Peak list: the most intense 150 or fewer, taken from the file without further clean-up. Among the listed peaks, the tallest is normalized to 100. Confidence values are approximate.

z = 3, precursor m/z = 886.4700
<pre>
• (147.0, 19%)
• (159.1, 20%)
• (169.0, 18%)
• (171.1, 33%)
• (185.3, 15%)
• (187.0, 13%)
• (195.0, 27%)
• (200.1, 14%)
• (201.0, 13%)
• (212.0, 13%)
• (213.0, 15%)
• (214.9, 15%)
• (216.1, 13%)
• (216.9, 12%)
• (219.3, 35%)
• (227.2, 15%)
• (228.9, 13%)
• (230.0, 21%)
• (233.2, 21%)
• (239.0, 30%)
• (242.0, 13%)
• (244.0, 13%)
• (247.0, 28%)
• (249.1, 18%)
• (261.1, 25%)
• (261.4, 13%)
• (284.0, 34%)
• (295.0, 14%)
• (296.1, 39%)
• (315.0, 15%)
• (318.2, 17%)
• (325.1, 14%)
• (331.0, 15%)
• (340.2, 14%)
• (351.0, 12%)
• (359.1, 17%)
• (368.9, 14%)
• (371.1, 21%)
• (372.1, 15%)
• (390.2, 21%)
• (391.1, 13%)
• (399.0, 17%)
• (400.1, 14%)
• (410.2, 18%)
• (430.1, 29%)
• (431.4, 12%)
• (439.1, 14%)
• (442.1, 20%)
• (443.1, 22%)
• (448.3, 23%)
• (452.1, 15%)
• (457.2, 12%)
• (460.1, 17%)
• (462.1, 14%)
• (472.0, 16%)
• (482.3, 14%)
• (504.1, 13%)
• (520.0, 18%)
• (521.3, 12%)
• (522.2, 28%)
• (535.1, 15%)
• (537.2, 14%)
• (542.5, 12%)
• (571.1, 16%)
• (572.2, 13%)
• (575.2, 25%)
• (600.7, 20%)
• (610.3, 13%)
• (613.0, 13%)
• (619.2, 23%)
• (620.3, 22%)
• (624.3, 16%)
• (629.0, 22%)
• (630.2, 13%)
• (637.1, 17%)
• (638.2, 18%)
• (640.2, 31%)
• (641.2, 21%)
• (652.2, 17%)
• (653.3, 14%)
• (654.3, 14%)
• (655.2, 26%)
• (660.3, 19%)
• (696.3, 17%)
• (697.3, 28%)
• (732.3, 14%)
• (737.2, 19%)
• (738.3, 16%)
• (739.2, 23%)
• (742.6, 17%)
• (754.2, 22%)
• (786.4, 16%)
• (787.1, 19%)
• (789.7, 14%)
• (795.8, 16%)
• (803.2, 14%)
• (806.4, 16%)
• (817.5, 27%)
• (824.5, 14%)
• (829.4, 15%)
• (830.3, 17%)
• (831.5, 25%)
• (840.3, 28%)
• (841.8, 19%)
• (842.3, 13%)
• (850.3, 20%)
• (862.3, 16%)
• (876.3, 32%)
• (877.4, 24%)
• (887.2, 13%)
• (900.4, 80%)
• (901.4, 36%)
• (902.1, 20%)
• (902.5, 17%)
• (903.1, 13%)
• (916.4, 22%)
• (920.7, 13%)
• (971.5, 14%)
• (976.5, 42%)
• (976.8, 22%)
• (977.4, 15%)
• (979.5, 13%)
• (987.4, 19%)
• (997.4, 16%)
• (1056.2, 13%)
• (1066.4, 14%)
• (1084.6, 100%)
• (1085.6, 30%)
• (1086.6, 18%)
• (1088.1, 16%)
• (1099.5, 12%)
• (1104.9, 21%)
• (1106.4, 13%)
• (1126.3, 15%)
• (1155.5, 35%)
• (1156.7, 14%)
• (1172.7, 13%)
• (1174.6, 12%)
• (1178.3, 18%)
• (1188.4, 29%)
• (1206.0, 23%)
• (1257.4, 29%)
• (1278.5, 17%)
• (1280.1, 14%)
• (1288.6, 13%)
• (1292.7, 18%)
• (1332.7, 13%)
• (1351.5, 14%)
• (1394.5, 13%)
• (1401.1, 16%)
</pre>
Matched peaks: 147.0 y1, 261.1 y3, 504.1 y5, 575.2 y6, 916.4 y9, 987.4 y10, 1084.6 y11, 1292.7 y13, 697.3 y14^2, 806.4 y16^2, 976.5 y19^2, 1206.0 y23^2, 247.0 b2, 371.1 y4-H2O, 900.4 b8-H2O, 1099.5 b10-H2O, 1155.5 y12 or y22^2, 901.4 b8-H2O 13C, 1085.6 y11 13C
Hits:
1. VFTTQELVQAFTHAPAVLEADKGGK | 0.99
PTMs: none
Molecular formula: C120H189N31O37
Monoisotopic mass: 2656.3861 Da
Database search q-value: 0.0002
Precursor neutral mass: 2656.388 Da
Residues whose order the peaks leave open: V1-F2, T3-E6, L7-Q9, A10-F11, H13-A14, V17-E19, D21-K22

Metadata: Protein digestion was performed with trypsin. Peptides were fragmented with HCD. Fragment masses are of low resolution, good to about 0.5 m/z.